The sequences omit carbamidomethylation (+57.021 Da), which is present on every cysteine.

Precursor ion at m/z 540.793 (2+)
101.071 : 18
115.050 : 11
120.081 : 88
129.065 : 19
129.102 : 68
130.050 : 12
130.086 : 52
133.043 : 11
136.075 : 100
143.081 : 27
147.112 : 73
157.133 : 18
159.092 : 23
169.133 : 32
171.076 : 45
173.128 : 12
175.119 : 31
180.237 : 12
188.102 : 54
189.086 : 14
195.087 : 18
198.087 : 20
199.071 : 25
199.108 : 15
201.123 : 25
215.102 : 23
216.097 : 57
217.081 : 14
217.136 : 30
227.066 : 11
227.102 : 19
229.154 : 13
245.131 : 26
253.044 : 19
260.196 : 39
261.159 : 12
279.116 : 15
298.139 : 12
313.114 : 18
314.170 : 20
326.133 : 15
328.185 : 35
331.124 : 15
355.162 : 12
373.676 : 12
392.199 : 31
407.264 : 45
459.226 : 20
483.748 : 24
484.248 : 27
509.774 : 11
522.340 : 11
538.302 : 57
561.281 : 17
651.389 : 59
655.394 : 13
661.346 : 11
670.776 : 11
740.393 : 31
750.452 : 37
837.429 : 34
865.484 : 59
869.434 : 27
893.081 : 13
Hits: {"NTDVLMFIK": "more likely than not, 75%"}
Assigned peaks: [(120.081, "imm. F"), (129.102, "y(1)-H2O"), (130.086, "y(1)-NH3"), (147.112, "y(1)"), (188.102, "a(2)"), (198.087, "b(2)-H2O"), (199.071, "b(2)-NH3"), (216.097, "b(2)"), (260.196, "y(2)"), (313.114, "b(3)-H2O"), (328.185, "internal-DVL"), (331.124, "b(3)"), (392.199, "internal-LMF"), (407.264, "y(3)"), (459.226, "internal-DVLM"), (538.302, "y(4)"), (651.389, "y(5)"), (750.452, "y(6)"), (865.484, "y(7)")]

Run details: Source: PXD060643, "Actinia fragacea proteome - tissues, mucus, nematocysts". The sample was prepared from Actinia fragacea. Recorded for this sample: material: nematocysts; extract: SDT buffer protein extract, trypsin digest. Proteolysis was carried out with trypsin. The instrument used was Q Exactive HF.